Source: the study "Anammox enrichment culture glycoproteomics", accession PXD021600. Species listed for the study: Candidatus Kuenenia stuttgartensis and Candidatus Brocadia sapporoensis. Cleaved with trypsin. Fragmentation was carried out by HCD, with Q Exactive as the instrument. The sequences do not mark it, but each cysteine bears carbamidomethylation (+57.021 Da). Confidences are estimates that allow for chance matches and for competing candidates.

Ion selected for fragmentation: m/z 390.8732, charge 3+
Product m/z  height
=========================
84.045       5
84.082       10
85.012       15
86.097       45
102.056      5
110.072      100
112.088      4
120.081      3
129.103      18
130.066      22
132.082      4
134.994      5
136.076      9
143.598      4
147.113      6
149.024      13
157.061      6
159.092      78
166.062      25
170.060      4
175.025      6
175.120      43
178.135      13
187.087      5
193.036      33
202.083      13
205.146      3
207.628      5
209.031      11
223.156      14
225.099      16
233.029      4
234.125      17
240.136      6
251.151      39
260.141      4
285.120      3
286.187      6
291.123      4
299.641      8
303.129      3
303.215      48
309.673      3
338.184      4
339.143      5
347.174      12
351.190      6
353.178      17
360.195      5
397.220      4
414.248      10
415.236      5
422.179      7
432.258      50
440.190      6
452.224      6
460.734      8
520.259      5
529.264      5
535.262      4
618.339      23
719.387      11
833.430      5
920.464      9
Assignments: y1 +R (175.120), y2 +K (303.215), y3 +E (432.258), y4 +W (618.339), y4^2 (309.673), y5 +T (719.387), y5^2 (360.195), y6 +N (833.430), y7 +S (920.464), y7^2 (460.734), y8^2 +H (529.264), y8^3 (353.178), b2 +LH (251.151), b3 +S (338.184), b4 +N (452.224), y2-17 (286.187), y2-17^2 (143.598), y3-18 (414.248), y3-17 (415.236), y3-18^2 (207.628), y5-18^2 (351.190), y8-18^2 (520.259), b5-18 (535.262), a2 (223.156), int(SN) (202.083), int(HS) (225.099), int(SNT-18) (285.120), int(SNT) (303.129), int(HSN) (339.143), int(HSNT) (440.190), imm E-18 (84.045), imm K-17 (84.082), imm L/I (86.097), imm E (102.056), imm H (110.072), imm R-17 (112.088), imm W (159.092)
First choice: LHSNTWEKR (prob. 99%)
Elemental formula: C51H79N17O15; Precursor mass error: +3.1 ppm; Matched intensity: 70%; Backbone bonds with an ion: 8 of 8; Observed mass: 1169.598 Da